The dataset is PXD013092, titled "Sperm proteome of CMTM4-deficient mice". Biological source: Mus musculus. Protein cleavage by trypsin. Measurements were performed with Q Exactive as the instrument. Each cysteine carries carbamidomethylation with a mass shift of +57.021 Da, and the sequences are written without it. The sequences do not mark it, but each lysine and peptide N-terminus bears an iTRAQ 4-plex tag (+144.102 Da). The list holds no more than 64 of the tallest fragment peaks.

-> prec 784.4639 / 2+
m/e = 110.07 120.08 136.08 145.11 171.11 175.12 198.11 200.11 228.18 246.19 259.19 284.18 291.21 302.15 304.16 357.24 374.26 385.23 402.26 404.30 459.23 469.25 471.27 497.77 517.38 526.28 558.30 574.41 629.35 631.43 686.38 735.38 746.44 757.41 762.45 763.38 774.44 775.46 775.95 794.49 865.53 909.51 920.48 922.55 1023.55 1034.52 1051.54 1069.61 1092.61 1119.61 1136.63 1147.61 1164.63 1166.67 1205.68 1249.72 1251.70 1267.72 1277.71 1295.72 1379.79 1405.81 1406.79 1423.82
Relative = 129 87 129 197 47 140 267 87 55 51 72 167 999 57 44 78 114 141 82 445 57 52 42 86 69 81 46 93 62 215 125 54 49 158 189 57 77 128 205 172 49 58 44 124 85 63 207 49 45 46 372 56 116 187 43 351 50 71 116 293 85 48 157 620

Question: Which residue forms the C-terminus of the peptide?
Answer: That is lysine (K).

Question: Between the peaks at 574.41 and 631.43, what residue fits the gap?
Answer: Here the gap is 57.02, a match for glycine (G) with its residue mass of 57.02.

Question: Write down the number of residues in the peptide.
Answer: It contains 12 residues.

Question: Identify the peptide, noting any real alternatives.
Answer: RTPFGAYGGLLK
Posterior probability: 0.99

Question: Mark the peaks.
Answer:
y1	291.21
y2	404.30
a10	1136.63
y11-H2O	1249.72
y5	631.43
b9	1051.54
prec-NH3^2	775.95
intact tag	145.11
y10	1166.67
y6	794.49
b6-NH3	757.41
b2-NH3	385.23
immonium Y	136.08
prec-H2O^2	775.46
b5-NH3	686.38
y8	922.55
b10	1164.63
b11	1277.71
a2	374.26
y4	574.41
immonium F	120.08
b8^2	497.77
a9	1023.55
b2	402.26
b9^2	526.28
b6	774.44
y11	1267.72
y3	517.38
b9-NH3	1034.52
b4-NH3	629.35
int. PFG	302.15
b10-NH3	1147.61
b7^2	469.25
y7	865.53
a6	746.44
y9	1069.61
int. GL	171.11
b7-NH3	920.48

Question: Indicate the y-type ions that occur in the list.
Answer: y1, y2, y3, y4, y5, y6, y7, y8, y9, y10 and y11.